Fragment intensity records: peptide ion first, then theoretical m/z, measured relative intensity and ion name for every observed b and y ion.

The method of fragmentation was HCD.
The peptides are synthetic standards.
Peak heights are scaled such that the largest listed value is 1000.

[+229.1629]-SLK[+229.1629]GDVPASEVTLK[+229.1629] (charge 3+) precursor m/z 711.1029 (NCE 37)
317.202; 30 (b(1))
376.276; 180 (y(1))
394.276; 20 (b(3)++)
422.786; 10 (b(4)++)
430.286; 20 (b(2))
480.300; 1000 (b(5)++)
489.360; 120 (y(2))
529.834; 190 (b(6)++)
537.324; 10 (y(8)++)
578.361; 60 (b(7)++)
590.407; 230 (y(3))
613.879; 90 (b(8)++)
657.395; 70 (b(9)++)
689.476; 100 (y(4))
721.916; 170 (b(10)++)
771.451; 60 (b(11)++)
787.544; 10 (b(3))
818.518; 40 (y(5))
821.974; 30 (b(12)++)
851.511; 10 (y(12)++)
905.551; 80 (y(6))
959.593; 140 (b(5))
976.588; 40 (y(7))
1058.661; 50 (b(6))
1073.640; 120 (y(8))
1172.709; 50 (y(9))
1442.826; 10 (b(10))

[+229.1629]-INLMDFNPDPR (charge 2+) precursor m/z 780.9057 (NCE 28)
175.119; 30 (y(1))
272.172; 1000 (y(2))
343.254; 20 (b(1))
457.297; 10 (b(2))
570.381; 20 (b(3))
701.422; 20 (b(4))
745.363; 40 (y(6))
816.449; 90 (b(5))
963.517; 20 (b(6))
1077.560; 50 (b(7))
1218.557; 10 (y(10))
1289.640; 420 (b(9))

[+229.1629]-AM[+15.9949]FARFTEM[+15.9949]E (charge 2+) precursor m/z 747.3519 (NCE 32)
148.060; 140 (y(1))
295.096; 590 (y(2))
301.207; 720 (b(1))
411.728; 310 (b(5)++)
424.138; 90 (y(3))
448.243; 180 (b(2))
485.263; 80 (b(6)++)
525.186; 60 (y(4))
535.786; 140 (b(7)++)
595.311; 130 (b(3))
600.308; 1000 (b(8)++)
666.348; 280 (b(4))
673.825; 440 (b(9)++)
899.393; 70 (y(7))
1046.461; 110 (y(8))
1193.497; 50 (y(9))

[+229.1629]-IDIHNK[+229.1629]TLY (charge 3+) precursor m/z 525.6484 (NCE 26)
182.081; 20 (y(1))
295.165; 20 (y(2))
354.716; 210 (b(4)++)
411.737; 140 (b(5)++)
458.281; 1000 (b(2))
502.790; 90 (y(6)++)
559.332; 710 (y(7)++)
571.365; 270 (b(3))
590.366; 140 (b(6)++)
640.890; 40 (b(7)++)
708.424; 40 (b(4))
753.471; 130 (y(4))
867.514; 350 (y(5))

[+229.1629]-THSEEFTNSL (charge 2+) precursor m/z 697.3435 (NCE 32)
132.102; 40 (y(1))
219.134; 200 (y(2))
331.218; 50 (b(1))
333.177; 70 (y(3))
407.201; 1000 (b(5)++)
434.225; 50 (y(4))
468.277; 190 (b(2))
480.735; 610 (b(6)++)
531.259; 290 (b(7)++)
555.309; 120 (b(3))
581.293; 10 (y(5))
588.280; 290 (b(8)++)
631.796; 250 (b(9)++)
684.351; 260 (b(4))
813.394; 540 (b(5))
960.462; 370 (b(6))
1061.510; 160 (b(7))
1175.553; 70 (b(8))

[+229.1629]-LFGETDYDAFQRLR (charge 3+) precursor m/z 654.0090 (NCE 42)
175.119; 650 (y(1))
222.656; 20 (y(3)++)
286.685; 30 (y(4)++)
288.203; 190 (y(2))
343.254; 600 (b(1))
360.219; 60 (y(5)++)
395.738; 1000 (y(6)++)
444.304; 30 (y(3))
453.251; 40 (y(7)++)
490.323; 320 (b(2))
534.783; 290 (y(8)++)
547.344; 340 (b(3))
572.363; 40 (y(4))
592.296; 10 (y(9)++)
642.820; 30 (y(10)++)
676.387; 310 (b(4))
719.431; 30 (y(5))
735.852; 20 (y(12)++)
777.434; 60 (b(5))
790.468; 80 (y(6))
809.386; 40 (y(13)++)
892.461; 280 (b(6))
893.454; 210 (b(13)++)
905.495; 10 (y(7))
1068.558; 20 (y(8))
1170.552; 50 (b(8))
1241.589; 10 (b(9))

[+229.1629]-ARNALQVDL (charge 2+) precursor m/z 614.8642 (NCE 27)
132.102; 10 (y(1))
247.129; 50 (y(2))
346.197; 30 (y(3))
378.240; 20 (b(5)++)
442.269; 170 (b(6)++)
474.256; 10 (y(4))
491.803; 260 (b(7)++)
549.317; 1000 (b(8)++)
571.351; 10 (b(3))
755.473; 30 (b(5))
883.531; 40 (b(6))
982.600; 20 (b(7))

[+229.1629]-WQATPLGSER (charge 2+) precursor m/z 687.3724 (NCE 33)
175.119; 860 (y(1))
304.162; 30 (y(2))
329.680; 20 (y(6)++)
391.194; 30 (y(3))
416.250; 700 (b(1))
448.215; 110 (y(4))
544.308; 440 (b(2))
615.345; 410 (b(3))
658.352; 470 (y(6))
716.393; 1000 (b(4))
759.400; 240 (y(7))
813.446; 30 (b(5))
830.437; 380 (y(8))
926.530; 210 (b(6))
958.495; 490 (y(9))
983.551; 100 (b(7))
1070.583; 70 (b(8))
1199.626; 180 (b(9))

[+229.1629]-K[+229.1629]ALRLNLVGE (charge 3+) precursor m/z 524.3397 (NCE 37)
148.060; 467 (y(1))
205.082; 767 (y(2))
294.218; 117 (b(1)++)
304.150; 67 (y(3))
329.736; 100 (b(2)++)
386.278; 133 (b(3)++)
464.329; 100 (b(4)++)
520.871; 50 (b(5)++)
577.892; 1000 (b(6)++)
587.428; 17 (b(1))
634.434; 833 (b(7)++)
683.969; 300 (b(8)++)
712.479; 150 (b(9)++)
800.462; 17 (y(7))
913.547; 17 (y(8))
984.584; 67 (y(9))